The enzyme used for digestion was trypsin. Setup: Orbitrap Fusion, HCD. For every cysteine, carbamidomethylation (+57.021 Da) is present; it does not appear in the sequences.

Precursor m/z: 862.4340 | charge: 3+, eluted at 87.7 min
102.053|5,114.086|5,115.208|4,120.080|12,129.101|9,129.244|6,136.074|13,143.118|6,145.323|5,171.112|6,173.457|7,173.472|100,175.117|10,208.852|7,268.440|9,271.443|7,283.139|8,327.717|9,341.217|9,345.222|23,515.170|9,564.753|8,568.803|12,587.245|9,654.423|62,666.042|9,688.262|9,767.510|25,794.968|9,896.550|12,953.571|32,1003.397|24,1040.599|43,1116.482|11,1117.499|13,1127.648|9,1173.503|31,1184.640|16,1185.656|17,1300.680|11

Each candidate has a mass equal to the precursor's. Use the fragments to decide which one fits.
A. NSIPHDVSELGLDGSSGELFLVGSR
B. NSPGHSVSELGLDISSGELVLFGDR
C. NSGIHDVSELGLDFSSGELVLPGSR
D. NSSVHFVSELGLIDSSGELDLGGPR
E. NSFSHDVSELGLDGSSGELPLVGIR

Option E: NSFSHDVSELGLDGSSGELPLVGIR. b and y ions matched in the spectrum: 1 for A, 1 for B, 1 for C, 1 for D and 14 for E.

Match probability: 99%
Marked peaks: immonium E (102.053) | immonium F (120.080) | int(LG-CO) (143.118) | int(LG) (171.112) | y1 (175.117) | y6²⁺ (327.717) | y3 (345.222) | y6 (654.423) | b6 (688.262) | y7 (767.510) | y8 (896.550) | y9 (953.571) | b9 (1003.397) | y10 (1040.599) | b10 (1116.482) | y11 (1127.648) | b11 (1173.503) | y12 (1184.640)